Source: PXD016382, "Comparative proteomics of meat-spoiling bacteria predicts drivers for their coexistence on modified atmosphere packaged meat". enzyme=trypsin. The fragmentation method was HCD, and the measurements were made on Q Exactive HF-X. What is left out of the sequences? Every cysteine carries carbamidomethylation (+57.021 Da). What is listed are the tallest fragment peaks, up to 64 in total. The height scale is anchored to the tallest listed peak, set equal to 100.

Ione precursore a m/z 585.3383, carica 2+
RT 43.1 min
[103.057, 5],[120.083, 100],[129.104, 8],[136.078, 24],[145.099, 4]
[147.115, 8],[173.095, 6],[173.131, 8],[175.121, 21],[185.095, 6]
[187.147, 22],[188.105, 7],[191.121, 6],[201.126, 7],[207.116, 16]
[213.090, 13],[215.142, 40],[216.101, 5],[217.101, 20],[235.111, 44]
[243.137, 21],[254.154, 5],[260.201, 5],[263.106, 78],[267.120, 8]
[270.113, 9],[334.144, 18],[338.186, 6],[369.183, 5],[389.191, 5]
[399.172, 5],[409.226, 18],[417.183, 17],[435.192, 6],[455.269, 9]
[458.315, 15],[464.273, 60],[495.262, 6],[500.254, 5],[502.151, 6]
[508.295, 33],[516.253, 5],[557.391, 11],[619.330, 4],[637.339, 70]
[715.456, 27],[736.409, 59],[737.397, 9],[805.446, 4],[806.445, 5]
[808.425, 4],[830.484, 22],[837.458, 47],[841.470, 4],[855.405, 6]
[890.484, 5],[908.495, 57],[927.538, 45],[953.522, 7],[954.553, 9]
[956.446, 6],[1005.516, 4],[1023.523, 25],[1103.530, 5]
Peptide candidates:
1. IEPDGTVGLIR, probability 0.99
Modified residues: none; Precursor error: +14.4 ppm; Intensity explained: 23%; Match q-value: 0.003; Neutral mass: 1168.662 Da
Assigned peaks: y9(2+) 464.273; y9 927.538; a2 215.142; y7 715.456; y8 830.484; y1 175.121; b2 243.137; y4 458.315; int PDG 270.113; y9-H2O(2+) 455.269
Further peaks fit a co-eluting peptide: FDATVEVAYR, 2+, precursor 585.80. Ions: b2 263.106; b3 334.144; y2 338.186; y3 409.226; b4 435.192; y4 508.295; y5 637.339; y6 736.409; y7 837.458; y8 908.495; y9 1023.523